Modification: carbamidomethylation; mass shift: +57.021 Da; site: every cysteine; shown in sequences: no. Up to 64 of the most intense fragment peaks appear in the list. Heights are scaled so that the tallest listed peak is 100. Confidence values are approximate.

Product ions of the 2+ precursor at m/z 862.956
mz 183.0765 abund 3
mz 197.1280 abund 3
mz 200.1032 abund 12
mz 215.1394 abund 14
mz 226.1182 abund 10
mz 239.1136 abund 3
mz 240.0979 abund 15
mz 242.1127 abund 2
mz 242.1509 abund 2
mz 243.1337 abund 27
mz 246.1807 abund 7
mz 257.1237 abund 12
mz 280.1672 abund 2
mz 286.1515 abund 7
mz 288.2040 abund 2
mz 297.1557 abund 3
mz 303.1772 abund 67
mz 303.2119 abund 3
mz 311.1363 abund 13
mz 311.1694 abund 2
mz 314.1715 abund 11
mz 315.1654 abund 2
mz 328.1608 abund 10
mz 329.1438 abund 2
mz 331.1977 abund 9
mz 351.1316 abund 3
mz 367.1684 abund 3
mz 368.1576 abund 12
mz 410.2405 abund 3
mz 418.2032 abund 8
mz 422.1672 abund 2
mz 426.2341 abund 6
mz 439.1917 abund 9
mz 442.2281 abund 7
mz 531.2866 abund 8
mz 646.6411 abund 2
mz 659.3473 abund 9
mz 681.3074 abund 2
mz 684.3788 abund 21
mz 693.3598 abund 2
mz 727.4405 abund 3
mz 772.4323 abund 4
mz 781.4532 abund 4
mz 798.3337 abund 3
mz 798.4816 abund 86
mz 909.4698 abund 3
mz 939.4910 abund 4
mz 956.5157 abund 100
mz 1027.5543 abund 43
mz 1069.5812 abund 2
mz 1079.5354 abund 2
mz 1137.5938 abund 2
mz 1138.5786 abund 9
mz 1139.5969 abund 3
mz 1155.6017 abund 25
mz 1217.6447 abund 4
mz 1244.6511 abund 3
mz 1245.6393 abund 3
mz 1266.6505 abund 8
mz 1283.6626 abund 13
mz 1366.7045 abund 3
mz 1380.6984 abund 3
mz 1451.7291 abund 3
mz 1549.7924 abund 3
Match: LEAQQQAPSLQIDQR
Reliability: highly likely
Intensity explained: 63%; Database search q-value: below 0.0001; Source protein: Uncharacterized protein (LMXM_33_0920, E9B4R3); Position in protein: 113-127; Order taken from the database: L1-E2, P8-S9, Q14-R15
Marked peaks: 303.18 [y2], 418.20 [y3], 531.29 [y4], 659.35 [y5], 772.43 [y6], 956.52 [y8], 1027.55 [y9], 1155.60 [y10], 1283.66 [y11], 243.13 [b2], 314.17 [b3], 442.23 [b4], 286.15 [y2-NH3], 939.49 [y8-NH3], 1137.59 [y10-H2O], 1138.58 [y10-NH3], 1266.65 [y11-NH3], 215.14 [a2], 200.10 [internal-AQ], 242.15 [internal-LQ], 257.12 [internal-QQ], 297.16 [internal-QAP], 311.14 [internal-EAQ-H2O], 328.16 [internal-AQQ], 329.14 [internal-EAQ], 426.23 [internal-PSLQ]

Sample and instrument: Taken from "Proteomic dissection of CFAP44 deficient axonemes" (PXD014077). Origin (species): Leishmania mexicana MHOM/GT/2001/U1103. The study asks how loss of the axonemal protein CFAP44 changes the protein composition of the Leishmania mexicana flagellar axoneme. Flagellar skeletons were purified from CFAP44 knockout promastigotes and the parental Cas9 T7 line and compared by label-free quantitative proteomics. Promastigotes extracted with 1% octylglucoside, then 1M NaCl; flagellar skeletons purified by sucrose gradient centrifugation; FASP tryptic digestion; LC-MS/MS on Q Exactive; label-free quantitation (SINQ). Sample details: strain: MHOM/GT/2001/U1103 Cas9 T7; material: flagellar skeletons (axonemes) of promastigotes; genotype: parental (Cas9 T7); extract: detergent- and salt-insoluble flagellar skeleton fraction. Protein cleavage by trypsin. Spectra were acquired by HCD fragmentation; the instrument was Q Exactive.